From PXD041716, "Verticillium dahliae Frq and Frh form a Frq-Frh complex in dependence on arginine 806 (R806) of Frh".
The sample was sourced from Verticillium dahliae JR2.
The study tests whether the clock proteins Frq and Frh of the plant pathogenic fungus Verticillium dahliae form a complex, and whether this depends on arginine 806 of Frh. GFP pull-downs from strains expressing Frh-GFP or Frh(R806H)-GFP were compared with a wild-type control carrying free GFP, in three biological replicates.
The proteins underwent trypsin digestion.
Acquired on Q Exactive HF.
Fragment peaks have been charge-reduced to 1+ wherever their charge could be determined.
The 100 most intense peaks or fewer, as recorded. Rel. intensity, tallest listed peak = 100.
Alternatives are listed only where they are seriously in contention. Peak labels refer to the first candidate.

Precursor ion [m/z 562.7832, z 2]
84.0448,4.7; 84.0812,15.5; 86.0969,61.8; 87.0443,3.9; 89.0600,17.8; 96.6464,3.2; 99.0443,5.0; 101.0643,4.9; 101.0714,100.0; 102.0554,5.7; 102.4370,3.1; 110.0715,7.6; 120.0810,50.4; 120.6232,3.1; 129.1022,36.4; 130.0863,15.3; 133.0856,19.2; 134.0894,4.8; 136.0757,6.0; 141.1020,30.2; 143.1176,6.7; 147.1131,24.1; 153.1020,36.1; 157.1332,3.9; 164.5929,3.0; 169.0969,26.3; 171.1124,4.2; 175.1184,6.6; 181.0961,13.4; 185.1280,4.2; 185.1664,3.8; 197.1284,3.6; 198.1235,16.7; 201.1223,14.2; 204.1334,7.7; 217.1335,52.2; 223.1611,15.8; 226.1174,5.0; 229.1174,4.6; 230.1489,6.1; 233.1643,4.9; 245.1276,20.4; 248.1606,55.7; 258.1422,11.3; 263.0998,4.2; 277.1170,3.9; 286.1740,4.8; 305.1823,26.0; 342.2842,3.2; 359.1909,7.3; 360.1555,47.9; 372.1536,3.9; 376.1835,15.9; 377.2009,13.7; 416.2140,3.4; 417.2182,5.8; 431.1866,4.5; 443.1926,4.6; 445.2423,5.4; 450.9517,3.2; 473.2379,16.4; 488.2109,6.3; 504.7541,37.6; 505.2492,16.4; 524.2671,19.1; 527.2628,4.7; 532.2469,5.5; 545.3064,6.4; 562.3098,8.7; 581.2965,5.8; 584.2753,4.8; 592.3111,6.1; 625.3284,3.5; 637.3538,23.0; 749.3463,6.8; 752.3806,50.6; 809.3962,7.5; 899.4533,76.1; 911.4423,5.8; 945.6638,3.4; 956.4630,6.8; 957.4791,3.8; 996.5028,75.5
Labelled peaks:
m/z 147.1131: y1 +K
m/z 248.1606: y2 +T
m/z 377.2009: y3 +E
m/z 524.2671: y4 +F
m/z 637.3538: y5 +L
m/z 752.3806: y6 +D
m/z 899.4533: y7 +F
m/z 996.5028: y8 +P
m/z 226.1174: b2 +[+57.0215]-AP
m/z 488.2109: b4 +FD
m/z 129.1022: y1-H2O
m/z 130.0863: y1-NH3
m/z 230.1489: y2-H2O
m/z 359.1909: y3-H2O
m/z 101.0714: a1
m/z 198.1235: a2
m/z 201.1223: internal DL-CO
m/z 217.1335: internal PF-CO
m/z 229.1174: internal DL
m/z 245.1276: internal PF
m/z 263.0998: internal FD
m/z 277.1170: internal FE
m/z 360.1555: internal PFD
m/z 376.1835: internal FDL
m/z 473.2379: internal PFDL
m/z 749.3463: internal PFDLFE
m/z 84.0448: E-H2O immonium
m/z 84.0812: K-NH3 immonium
m/z 86.0969: L/I immonium
m/z 102.0554: E immonium
m/z 120.0810: F immonium
Leading candidate: [+57.0215]-APFDLFETK 0.75 / anything else 0.25
Precursor neutral mass: 1123.552 Da